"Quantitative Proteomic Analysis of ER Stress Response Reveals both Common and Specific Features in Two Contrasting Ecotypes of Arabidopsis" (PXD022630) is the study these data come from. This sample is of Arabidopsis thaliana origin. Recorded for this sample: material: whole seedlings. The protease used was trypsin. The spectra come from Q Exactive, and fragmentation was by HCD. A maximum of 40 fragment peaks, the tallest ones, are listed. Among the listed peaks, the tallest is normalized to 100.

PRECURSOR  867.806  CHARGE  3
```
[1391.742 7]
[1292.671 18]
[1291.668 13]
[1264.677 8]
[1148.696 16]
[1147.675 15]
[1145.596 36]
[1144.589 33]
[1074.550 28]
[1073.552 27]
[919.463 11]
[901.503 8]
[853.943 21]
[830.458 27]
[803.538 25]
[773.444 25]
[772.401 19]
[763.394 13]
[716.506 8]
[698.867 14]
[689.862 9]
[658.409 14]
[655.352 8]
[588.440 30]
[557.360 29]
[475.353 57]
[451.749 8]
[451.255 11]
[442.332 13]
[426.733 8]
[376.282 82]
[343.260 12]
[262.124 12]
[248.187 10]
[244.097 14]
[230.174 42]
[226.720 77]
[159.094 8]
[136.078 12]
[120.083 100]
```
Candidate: [TMT6plex]-LVDTN[Deamidated]GAGDAFVGGFM[Oxidation]SQLVK[TMT6plex] (prob. 99%)
PTMs: a TMT 6/10/11-plex tag on the N-terminus, deamidation on N5, oxidation on M16 and a TMT 6/10/11-plex tag on K21
Backbone bonds with an ion: 15 of 20
Measured neutral mass: 2600.396 Da
Stretches of unproven order: G8-D9, V12-M16
Peaks accounted for: 376.282 -> y1 | 475.353 -> y2 | 588.440 -> y3 | 716.506 -> y4 | 803.538 -> y5 | 343.260 -> b1 | 442.332 -> b2 | 557.360 -> b3 | 658.409 -> b4 | 773.444 -> b5 | 830.458 -> b6 | 901.503 -> b7 | 1073.552 -> b9 | 1144.589 -> b10 | 1291.668 -> b11 | 1147.675 -> y9-CH4SO | 244.097 -> internal N[Deamidated]GA | 262.124 -> internal GGF | 120.083 -> F immonium | 230.174 -> whole tag | 1074.550 -> b9 isotope | 1145.596 -> b10 isotope | 1148.696 -> y9-CH4SO isotope | 1292.671 -> b11 isotope